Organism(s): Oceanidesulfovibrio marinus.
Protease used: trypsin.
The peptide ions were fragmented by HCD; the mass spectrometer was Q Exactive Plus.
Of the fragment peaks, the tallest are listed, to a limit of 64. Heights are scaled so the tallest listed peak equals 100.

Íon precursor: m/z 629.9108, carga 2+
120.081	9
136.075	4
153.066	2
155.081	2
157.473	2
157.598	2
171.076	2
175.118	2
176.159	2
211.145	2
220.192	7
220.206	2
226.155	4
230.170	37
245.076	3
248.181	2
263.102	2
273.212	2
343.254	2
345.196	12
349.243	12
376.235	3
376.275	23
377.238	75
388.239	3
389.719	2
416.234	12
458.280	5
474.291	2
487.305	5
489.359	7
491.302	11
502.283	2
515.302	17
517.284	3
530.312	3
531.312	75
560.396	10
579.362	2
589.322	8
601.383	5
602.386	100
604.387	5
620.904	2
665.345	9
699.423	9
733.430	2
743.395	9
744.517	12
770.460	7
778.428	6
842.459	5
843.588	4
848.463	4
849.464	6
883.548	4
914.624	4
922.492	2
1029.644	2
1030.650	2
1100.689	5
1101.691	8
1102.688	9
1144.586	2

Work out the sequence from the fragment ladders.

Charge 2+ and m/z 629.9108 put the neutral mass of the precursor at 1257.807 Da.

y series read C-terminus first; origin at water plus a proton (19.018):
y1 376.275: +357.257 = K(+229.16)
y2 489.359: +113.084 = L/I
y3 560.396: +71.037 = A
y5 744.517: +184.121 = perhaps A + L/I (order unknown)
y6 843.588: +99.071 = V
y7 914.624: +71.036 = A
What is left from the last y ion to MH+: 344.19 = D with the terminal +229.16

Stepping through the b ions from the N-terminus, beginning from a proton (1.007):
b1 345.196: +344.189 = D with the terminal +229.16
b2 416.234: +71.038 = A
b3 515.302: +99.068 = V
b5 699.423: +184.121 = perhaps A + L/I (order unknown)
b6 770.460: +71.037 = A
b7 883.548: +113.088 = L/I
Difference between MH+ less water and the last b ion: 357.26 = K(+229.16)

Combined: [+229.1629]-DAV(184.121 Da)ALK[+229.1629]. These steps give only the mass of each gap. L stands for leucine or isoleucine, which have the same mass.

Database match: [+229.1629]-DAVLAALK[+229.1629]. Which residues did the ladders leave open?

184.121 = LA (calculated 184.121)
The whole peptide comes to 1257.806 Da, against 1257.807 measured.

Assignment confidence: almost certain
Matched peaks: 230.17 [intact tag], 345.20 [b1], 376.28 [y1], 388.24 [a2], 416.23 [b2], 487.31 [a3], 489.36 [y2], 515.30 [b3], 560.40 [y3], 620.90 [prec-H2O 2+], 699.42 [b5], 744.52 [y5], 770.46 [b6], 843.59 [y6], 883.55 [b7], 914.62 [y7]